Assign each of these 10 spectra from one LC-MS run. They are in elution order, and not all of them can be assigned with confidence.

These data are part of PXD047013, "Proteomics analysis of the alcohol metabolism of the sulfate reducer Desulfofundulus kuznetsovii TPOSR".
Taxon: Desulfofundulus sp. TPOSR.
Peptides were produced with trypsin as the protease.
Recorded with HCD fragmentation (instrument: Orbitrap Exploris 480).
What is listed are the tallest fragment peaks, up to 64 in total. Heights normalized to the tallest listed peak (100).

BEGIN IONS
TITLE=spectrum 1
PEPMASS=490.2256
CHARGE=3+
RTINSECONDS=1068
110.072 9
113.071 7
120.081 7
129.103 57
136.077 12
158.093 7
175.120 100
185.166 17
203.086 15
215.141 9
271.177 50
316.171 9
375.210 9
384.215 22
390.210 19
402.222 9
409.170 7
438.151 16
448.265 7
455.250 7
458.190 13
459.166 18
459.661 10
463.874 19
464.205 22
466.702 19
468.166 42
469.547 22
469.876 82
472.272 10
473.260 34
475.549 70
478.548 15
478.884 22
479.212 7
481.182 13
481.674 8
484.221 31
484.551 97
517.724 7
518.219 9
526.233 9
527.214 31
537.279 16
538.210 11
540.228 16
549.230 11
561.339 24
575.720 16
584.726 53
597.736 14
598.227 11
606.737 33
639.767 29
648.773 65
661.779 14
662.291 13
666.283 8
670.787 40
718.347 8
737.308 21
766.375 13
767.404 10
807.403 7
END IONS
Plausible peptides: {"KKDMYVEFGGTR with a calcium ion in place of two protons (+37.947 Da); the site is not settled": "probable, 90%"}
Fragment annotation:
y1 175.120
y4 390.210
y5 537.279
y9(2+) 549.230
y10(2+) 606.737
y11(2+) 670.787
b2(2+) 129.103
b7(2+) 466.702
b8(2+) 540.228
y1-17 158.093
y10-18(2+) 597.736
y10-17(2+) 598.227
y11-18(2+) 661.779
b7-17(2+) 458.190
precursor-18(3+) 484.221
precursor-17(3+) 484.551
imm F 120.081
imm Y 136.077

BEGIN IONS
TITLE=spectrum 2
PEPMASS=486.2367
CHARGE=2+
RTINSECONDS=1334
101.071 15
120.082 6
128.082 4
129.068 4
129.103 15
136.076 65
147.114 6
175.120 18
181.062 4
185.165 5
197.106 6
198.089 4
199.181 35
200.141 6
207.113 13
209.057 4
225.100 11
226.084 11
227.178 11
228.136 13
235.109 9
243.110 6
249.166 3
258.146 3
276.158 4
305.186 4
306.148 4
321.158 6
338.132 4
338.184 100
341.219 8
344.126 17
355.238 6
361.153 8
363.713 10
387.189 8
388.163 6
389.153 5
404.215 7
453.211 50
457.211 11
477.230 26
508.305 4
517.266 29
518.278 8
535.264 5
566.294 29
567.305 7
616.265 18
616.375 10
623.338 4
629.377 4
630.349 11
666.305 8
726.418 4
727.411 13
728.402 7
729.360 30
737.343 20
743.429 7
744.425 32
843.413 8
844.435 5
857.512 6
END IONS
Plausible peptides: {"QNYLDYR": "confident, 99%"}
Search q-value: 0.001 | Residues whose order the peaks leave open: Q1-N2
Fragment annotation:
y1 175.120
y2 338.184
y3 453.211
y4 566.294
y5 729.360
b2 243.110
y2-17 321.158
b2-18 225.100
b2-17 226.084
b3-18 388.163
a1 101.071
precursor-18(2+) 477.230
imm Y 136.076

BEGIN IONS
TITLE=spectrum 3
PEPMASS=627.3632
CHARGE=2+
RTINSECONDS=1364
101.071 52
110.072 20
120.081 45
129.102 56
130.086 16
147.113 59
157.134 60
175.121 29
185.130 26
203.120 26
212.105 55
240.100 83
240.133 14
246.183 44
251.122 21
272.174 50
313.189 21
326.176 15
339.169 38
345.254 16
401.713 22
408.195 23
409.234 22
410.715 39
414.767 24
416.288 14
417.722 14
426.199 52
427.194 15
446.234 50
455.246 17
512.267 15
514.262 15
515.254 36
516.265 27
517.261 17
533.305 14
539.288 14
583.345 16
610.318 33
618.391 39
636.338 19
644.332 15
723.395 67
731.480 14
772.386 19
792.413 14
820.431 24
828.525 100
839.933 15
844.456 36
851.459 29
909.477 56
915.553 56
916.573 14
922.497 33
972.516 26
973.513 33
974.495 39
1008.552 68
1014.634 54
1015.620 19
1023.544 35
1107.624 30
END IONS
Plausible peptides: {"QE[-18.0106]VSPLTTAVVK": "possible, 45%", "QE[-18.0106]VSPITTAVVK": "possible, 45%"}
I/L variants: identical fragment masses.
Fragment annotation (first sequence):
y1 147.113
y2 246.183
y3 345.254
y4 416.288
y6 618.391
y7 731.480
y8 828.525
y8(2+) 414.767
y9 915.553
y10 1014.634
b2 240.100
b3 339.169
b4 426.199
b6 636.338
b9 909.477
b10 1008.552
b11 1107.624
y1-18 129.102
y1-17 130.086
b4-18 408.195
b8-18 820.431
a1 101.071
a2 212.105

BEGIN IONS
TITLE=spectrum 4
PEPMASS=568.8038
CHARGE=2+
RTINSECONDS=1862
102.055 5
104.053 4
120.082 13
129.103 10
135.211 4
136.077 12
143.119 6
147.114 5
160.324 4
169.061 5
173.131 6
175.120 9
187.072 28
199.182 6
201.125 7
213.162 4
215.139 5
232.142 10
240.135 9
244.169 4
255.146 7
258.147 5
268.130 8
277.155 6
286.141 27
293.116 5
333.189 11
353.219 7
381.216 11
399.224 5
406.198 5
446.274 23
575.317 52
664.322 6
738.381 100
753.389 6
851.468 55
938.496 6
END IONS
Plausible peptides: no confident match

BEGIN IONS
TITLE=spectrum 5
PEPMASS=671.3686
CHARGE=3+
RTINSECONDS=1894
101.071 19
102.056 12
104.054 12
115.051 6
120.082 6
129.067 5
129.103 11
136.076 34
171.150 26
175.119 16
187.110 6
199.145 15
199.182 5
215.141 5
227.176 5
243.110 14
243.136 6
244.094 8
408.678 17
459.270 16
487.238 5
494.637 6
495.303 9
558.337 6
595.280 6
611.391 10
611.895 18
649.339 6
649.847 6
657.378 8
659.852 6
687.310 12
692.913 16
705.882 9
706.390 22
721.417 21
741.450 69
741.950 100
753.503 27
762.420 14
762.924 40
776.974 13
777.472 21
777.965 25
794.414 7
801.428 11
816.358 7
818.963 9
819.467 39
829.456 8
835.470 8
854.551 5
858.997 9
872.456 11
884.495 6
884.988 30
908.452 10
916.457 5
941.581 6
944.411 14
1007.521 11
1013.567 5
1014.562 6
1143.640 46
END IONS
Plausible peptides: {"GGQMLILRPQPDVAEVMR isolated at M+2": "probable, 90%"}
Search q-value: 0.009 | Residues whose order the peaks leave open: R8-Q10, P11-M17
Fragment annotation:
y1 175.119
y8 916.457
y11(2+) 649.339
y12(2+) 705.882
y13(2+) 762.420
y14(2+) 818.963
y15(2+) 884.495
b2 115.051
b3 243.110
b5 487.238
b15-18(2+) 794.414
imm Q 101.071
imm E 102.056
imm M 104.054
y11(2+) isotope 649.847
y12(2+) isotope 706.390
y13(2+) isotope 762.924
y14(2+) isotope 819.467

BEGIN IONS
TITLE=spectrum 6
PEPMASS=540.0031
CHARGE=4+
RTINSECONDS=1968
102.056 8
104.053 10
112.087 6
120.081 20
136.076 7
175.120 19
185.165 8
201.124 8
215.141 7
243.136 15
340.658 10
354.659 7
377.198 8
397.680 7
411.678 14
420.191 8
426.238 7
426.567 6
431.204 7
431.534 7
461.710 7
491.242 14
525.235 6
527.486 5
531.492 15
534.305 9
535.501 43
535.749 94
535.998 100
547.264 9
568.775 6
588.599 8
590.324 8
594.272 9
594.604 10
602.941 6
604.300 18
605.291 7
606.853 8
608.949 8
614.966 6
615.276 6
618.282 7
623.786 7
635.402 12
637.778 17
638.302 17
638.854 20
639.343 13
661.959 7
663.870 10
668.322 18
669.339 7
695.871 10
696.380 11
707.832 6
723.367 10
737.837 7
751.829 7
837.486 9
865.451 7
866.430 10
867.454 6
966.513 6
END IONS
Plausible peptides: {"QWILENQANRPMFNAMR + a potassium ion in place of a proton (+37.956 Da) (site open)": "probable, 90%"}
Fragment annotation:
y1 175.120
y3 377.198
y4 491.242
y5 638.302
y9(2+) 568.775
y10(2+) 604.300
y11(2+) 668.322
y15(3+) 614.966
b10-17(2+) 637.778
b12-17(2+) 751.829
precursor-18(4+) 535.501
precursor-17(4+) 535.749
imm M 104.053
imm R-17 112.087
imm F 120.081
precursor-17(4+) isotope 535.998

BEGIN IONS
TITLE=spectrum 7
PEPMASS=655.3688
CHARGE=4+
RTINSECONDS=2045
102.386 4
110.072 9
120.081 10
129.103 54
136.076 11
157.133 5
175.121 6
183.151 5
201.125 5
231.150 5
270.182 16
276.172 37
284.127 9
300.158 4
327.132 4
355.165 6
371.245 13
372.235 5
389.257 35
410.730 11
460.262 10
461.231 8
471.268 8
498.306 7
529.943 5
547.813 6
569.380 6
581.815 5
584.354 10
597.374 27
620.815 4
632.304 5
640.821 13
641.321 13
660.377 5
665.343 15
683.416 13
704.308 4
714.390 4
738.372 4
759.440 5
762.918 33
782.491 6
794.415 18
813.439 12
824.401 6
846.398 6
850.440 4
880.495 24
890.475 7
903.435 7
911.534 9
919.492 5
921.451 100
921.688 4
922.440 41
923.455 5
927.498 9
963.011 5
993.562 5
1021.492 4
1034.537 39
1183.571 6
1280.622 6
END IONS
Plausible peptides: {"E[+14.0157]RVVVPADITPAR[+14.0157]M[+15.9949]QEVVLAQPR": "possible, 40%", "ER[+14.0157]VVVPADITPAR[+14.0157]M[+15.9949]QEVVLAQPR": "unlikely, 30%", "E[+14.0157]RVVVPADITPARM[+15.9949]QE[+14.0157]VVLAQPR": "unlikely, 5%", "ER[+14.0157]VVVPADITPARM[+15.9949]QE[+14.0157]VVLAQPR": "unlikely, 5%"}
Too few site-determining ions to place the modification firmly.
Fragment annotation (first sequence):
y1 175.121
y4 471.268
y5 584.354
y6 683.416
y7 782.491
y8 911.534
y12(2+) 714.390
y13(2+) 762.918
y14(2+) 813.439
y16(2+) 927.498
y17(2+) 963.011
b4 498.306
b5 597.374
b8 880.495
b9 993.562
b10(2+) 547.813
a3 371.245
a5 569.380
int. ADI 300.158

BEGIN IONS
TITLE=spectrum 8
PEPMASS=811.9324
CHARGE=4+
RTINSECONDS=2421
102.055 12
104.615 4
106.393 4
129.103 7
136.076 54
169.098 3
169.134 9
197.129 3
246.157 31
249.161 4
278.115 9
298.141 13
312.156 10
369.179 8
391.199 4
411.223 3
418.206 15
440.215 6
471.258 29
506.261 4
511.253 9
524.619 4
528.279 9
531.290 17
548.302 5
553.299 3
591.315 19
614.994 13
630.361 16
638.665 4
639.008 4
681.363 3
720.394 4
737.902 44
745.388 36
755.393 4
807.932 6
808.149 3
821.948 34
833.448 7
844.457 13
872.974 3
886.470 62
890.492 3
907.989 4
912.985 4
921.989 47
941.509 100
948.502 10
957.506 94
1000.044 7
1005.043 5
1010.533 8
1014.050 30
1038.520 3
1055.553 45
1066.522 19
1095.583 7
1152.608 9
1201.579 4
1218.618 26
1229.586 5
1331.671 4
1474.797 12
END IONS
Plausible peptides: not identified

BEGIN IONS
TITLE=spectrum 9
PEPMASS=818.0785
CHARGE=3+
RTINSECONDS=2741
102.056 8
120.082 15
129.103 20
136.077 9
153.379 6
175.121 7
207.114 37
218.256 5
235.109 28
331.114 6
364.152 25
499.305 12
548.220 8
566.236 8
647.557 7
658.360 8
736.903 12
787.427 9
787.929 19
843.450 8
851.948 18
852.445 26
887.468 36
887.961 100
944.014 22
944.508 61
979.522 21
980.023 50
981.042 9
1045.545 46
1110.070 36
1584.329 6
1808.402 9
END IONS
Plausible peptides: {"SFEMAIAETGTLVQDATEINRR": "probable, 90%"}
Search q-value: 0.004 | Residues whose order the peaks leave open: S1-F2, G10-R21
Fragment annotation:
y1 175.121
y13(2+) 736.903
y14(2+) 787.427
y15(2+) 851.948
y16(2+) 887.468
y17(2+) 944.014
y18(2+) 979.522
b2 235.109
b3 364.152
b5 566.236
y15-17(2+) 843.450
b5-18 548.220
a2 207.114
imm E 102.056
imm F 120.082
y15(2+) isotope 852.445

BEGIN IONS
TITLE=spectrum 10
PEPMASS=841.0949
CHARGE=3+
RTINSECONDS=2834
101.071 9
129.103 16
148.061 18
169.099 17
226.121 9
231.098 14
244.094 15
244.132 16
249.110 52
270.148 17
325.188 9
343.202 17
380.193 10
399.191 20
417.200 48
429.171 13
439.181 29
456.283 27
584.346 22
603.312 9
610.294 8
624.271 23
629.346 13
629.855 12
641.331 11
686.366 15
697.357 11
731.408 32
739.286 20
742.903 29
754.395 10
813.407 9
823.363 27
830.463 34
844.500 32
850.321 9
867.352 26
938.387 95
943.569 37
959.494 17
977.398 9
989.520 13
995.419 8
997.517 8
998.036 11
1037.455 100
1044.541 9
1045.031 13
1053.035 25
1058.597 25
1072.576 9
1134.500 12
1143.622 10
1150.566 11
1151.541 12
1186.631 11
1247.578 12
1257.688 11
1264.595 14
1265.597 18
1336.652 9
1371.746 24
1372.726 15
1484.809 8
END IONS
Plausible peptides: {"DKVIQFLVDQANIVAQDGQPATE with a sodium ion in place of a proton (+21.982 Da); the site is not settled": "probable, 90%"}
Fragment annotation:
y1 148.061
y2 249.110
y4 417.200
y7 739.286
y8 867.352
y9 938.387
y10 1037.455
y12 1264.595
b2 244.132
b3 343.202
b4 456.283
b5 584.346
b6 731.408
b7 844.500
b8 943.569
b9 1058.597
b10 1186.631
b11 1257.688
b11(2+) 629.346
b12 1371.746
b12(2+) 686.366
b13 1484.809
b13(2+) 742.903
b19(2+) 1053.035
y2-18 231.098
y4-18 399.191
y8-17 850.321
b2-18 226.121
b3-18 325.188
b19-17(2+) 1044.541
int. PA 169.099
int. DQ 244.094
int. PAT 270.148
imm Q 101.071
y12 isotope 1265.597